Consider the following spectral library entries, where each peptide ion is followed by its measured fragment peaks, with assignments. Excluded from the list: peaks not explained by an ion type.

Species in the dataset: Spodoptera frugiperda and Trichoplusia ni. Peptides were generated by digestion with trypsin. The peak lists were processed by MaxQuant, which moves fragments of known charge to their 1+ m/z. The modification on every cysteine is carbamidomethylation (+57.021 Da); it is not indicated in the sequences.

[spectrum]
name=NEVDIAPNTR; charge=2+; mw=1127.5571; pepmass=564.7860
|ProductMz|Abundance %|Annotation|
|---:|---:|---:|
|175.119|7|y1+|
|216.098|25|a2+|
|226.082|10|b2-H2O+|
|244.093|51|b2+|
|343.164|22|b3+|
|487.261|33|y4+|
|558.299|44|y5+|
|671.384|41|y6+|
|786.412|100|y7+|
|885.479|67|y8+|
Assignment confidence: 0.99